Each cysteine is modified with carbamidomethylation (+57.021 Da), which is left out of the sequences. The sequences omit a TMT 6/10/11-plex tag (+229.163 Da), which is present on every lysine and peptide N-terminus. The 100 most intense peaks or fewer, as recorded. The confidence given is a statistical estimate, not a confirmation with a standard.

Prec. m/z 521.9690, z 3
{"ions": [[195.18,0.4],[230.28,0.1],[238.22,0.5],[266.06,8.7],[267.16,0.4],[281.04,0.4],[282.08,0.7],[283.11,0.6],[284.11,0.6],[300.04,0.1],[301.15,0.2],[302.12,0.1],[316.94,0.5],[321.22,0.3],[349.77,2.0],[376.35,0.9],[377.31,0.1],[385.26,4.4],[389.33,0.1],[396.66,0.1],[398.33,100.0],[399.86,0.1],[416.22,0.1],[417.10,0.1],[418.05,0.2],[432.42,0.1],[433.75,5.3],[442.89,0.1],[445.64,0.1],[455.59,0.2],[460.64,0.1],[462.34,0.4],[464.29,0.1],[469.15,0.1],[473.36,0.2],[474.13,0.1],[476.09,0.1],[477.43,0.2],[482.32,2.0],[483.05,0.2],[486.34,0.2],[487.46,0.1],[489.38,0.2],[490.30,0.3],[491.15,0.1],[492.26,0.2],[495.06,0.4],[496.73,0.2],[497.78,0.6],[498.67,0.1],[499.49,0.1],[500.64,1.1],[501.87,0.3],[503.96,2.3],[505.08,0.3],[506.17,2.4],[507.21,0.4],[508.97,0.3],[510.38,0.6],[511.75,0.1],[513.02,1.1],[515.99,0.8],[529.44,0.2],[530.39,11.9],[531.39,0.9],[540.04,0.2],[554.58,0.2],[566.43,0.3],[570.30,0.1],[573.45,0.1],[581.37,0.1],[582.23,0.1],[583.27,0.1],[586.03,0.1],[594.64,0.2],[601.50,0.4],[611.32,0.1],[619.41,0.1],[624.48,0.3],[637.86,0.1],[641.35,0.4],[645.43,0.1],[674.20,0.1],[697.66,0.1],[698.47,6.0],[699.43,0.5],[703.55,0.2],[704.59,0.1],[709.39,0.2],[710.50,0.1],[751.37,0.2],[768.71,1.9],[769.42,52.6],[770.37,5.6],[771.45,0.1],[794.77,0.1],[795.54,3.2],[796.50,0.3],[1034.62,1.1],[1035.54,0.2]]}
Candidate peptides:
1. DAPGAGAPPAPGK, probability 99%
Formula: C64[13C]8H116N16[15N]2O20
Calculated mass: 1562.8822 Da
Error: +1.9 ppm
Intensity explained: 82%
Bonds covered: 3 of 12
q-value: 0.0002
Source protein: Serine/threonine-protein phosphatase 6 regulatory subunit 2 (PPP6R2, O75170)
Position in protein: 686-698
Organism: Homo sapiens
Identified fragments: 530.39 y3; 266.06 y3²⁺; 795.54 y6; 398.33 y6²⁺; 769.42 b7; 385.26 b7²⁺; 482.32 b9²⁺; 531.39 y3 iso1; 770.37 b7 iso1; 796.50 y6 iso1

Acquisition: The sample analysed here came from Homo sapiens. Experimental condition: run type: fraction series; strain: Jurkat; material: cells; health: T-cell acute lymphoblastic leukemia cell line; time: 4 hours; tmt channels: vehicle (DMSO) x3, ALV1 1 µM, ALV2 1 µM; fraction: 9. Proteolysis: trypsin. The instrument in this experiment was Orbitrap Fusion Lumos; ions were fragmented by CID. Fragment tolerance: 0.5 m/z.